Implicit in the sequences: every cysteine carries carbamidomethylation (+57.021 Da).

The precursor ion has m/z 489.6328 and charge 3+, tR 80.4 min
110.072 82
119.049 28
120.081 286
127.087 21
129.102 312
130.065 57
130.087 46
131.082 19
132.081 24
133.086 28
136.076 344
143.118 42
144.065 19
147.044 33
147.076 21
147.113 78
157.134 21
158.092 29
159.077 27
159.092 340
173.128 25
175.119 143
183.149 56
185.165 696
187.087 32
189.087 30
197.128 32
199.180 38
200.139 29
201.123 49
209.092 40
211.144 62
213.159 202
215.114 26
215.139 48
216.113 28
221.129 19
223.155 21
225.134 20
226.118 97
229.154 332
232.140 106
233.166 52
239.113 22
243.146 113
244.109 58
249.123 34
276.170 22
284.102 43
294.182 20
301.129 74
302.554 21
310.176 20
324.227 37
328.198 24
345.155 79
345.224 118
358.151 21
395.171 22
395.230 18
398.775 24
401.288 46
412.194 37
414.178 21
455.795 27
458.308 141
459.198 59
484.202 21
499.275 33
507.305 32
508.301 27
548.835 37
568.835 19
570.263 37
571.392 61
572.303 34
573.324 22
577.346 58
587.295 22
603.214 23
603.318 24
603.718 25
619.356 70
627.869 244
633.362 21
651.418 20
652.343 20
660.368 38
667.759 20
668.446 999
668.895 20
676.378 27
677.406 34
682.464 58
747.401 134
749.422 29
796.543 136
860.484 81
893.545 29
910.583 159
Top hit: LVTGWNKPIIIGR
Reliability: 99%
PTMs: none
Elemental formula: C69H115N19O16
Calculated monoisotopic mass: 1465.8769 Da
Intensity explained: 57%
Source protein: Isopropylmalate dehydrogenase-like domain-containing protein (GEV33_010430, A0A8J6HCV9)
Taxon: Tenebrio molitor
Precursor neutral mass: 1465.877 Da
Peaks accounted for:
ion	m/z
y1 +R	175.119
y2 +G	232.140
y3 +I	345.224
y4 +I	458.308
y5 +I	571.392
y6 +P	668.446
y7 +K	796.543
y7++	398.775
y8 +N	910.583
y8++	455.795
y9++ +W	548.835
y10++ +G	577.346
y11++ +T	627.869
y12++ +V	677.406
b2 +LV	213.159
y1-NH3	158.092
y2-NH3	215.114
y3-NH3	328.198
y6-NH3	651.418
y10-NH3++	568.835
y11-NH3++	619.356
y12-NH3++	668.895
a2	185.165
int(TG-CO)	131.082
int(TG)	159.077
int(VT-CO)	173.128
int(PI-CO)	183.149
int(VT)	201.123
int(PI)	211.144
int(GW-CO)	216.113
int(NK)	243.146
int(GW)	244.109
int(WN)	301.129
int(PII)	324.227
int(TGW)	345.155
int(GWN)	358.151
int(TGWN)	459.198
immonium W	159.092

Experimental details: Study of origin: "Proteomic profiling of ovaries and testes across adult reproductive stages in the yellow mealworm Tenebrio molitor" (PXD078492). Sample species: Tenebrio molitor. The study profiles the proteomes of adult yellow mealworm gonads to follow reproductive ageing. Ovaries and testes were taken from one eclosion cohort at 1, 20 and 50 days after eclosion: newly emerged adults, peak oviposition and post-peak. Sample details: material: ovary; time: 1 days post-eclosion. Cleavage enzyme: trypsin. Data were collected with HCD fragmentation on Q Exactive HF.